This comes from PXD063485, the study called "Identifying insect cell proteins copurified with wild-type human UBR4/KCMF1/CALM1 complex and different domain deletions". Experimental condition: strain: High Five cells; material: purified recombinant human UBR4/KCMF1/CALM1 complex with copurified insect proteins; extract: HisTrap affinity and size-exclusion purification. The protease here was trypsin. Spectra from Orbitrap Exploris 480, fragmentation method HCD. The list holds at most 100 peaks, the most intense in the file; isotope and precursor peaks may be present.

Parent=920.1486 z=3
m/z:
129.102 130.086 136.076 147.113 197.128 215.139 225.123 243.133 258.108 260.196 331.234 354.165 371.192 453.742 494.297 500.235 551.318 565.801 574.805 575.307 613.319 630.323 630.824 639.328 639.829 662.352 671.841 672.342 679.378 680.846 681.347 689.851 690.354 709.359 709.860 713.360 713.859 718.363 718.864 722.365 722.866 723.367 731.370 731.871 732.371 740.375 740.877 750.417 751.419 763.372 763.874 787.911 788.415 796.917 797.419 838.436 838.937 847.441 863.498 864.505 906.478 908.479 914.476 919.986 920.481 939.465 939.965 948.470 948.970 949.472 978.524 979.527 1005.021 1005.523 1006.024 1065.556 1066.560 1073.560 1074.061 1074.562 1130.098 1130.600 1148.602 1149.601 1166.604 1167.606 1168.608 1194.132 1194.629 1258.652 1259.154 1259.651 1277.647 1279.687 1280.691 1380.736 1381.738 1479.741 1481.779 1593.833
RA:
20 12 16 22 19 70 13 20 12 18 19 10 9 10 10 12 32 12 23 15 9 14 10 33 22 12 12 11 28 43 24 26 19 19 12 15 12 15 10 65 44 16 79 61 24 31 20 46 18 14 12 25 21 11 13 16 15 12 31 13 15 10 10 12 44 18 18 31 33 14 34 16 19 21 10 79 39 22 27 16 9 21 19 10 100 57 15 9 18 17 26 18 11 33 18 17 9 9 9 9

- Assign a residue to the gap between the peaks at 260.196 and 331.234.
  With a residue mass of 71.037, alanine (A) matches the gap of 71.038.

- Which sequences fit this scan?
  * EIEQLHRLEETTLTSDLAQGYALK [99%]

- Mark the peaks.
  y1-H2O = 129.102, y1-NH3 = 130.086, immonium Y = 136.076, y1 = 147.113, a2 = 215.139, b2-H2O = 225.123, b2 = 243.133, internal EQ = 258.108, y2 = 260.196, y3 = 331.234, b3-H2O = 354.165, internal IEQ = 371.192, b7++ = 453.742, y4 = 494.297, b4 = 500.235, y5 = 551.318, b9-H2O++ = 565.801, b9++ = 574.805, b9++ iso1 = 575.307, b5 = 613.319, b10-H2O++ = 630.323, b10-H2O++ iso1 = 630.824, b10++ = 639.328, b10++ iso1 = 639.829, y6-NH3 = 662.352, y6 = 679.378, b11-H2O++ = 680.846, b11-H2O++ iso1 = 681.347, b11++ = 689.851, b11++ iso1 = 690.354, b12-H2O++ = 731.370, b12-H2O++ iso1 = 731.871, b12-H2O++ iso2 = 732.371, b12++ = 740.375, b12++ iso1 = 740.877, y7 = 750.417, y7 iso1 = 751.419, b13-H2O++ = 787.911, b13-H2O++ iso1 = 788.415, b13++ = 796.917, b13++ iso1 = 797.419, b14-H2O++ = 838.436, b14-H2O++ iso1 = 838.937, b14++ = 847.441, y8 = 863.498, y8 iso1 = 864.505, b7 = 906.478, b16-H2O++ = 939.465, b16-H2O++ iso1 = 939.965, b16++ = 948.470, b16++ iso1 = 948.970, b16++ iso2 = 949.472, y9 = 978.524, y9 iso1 = 979.527, b17++ = 1005.021, b17++ iso1 = 1005.523, b17++ iso2 = 1006.024, y10 = 1065.556, y10 iso1 = 1066.560, y19++ = 1073.560, y19++ iso1 = 1074.061, y19++ iso2 = 1074.562, y20++ = 1130.098, b9-H2O = 1130.600, b9 = 1148.602, b9 iso1 = 1149.601, y11 = 1166.604, y11 iso1 = 1167.606, y11 iso2 = 1168.608, y21++ = 1194.132, y21++ iso1 = 1194.629, y22++ = 1258.652, y22++ iso1 = 1259.154, y22++ iso2 = 1259.651, b10 = 1277.647, y12 = 1279.687, y12 iso1 = 1280.691, y13 = 1380.736, y13 iso1 = 1381.738, b12 = 1479.741, y14 = 1481.779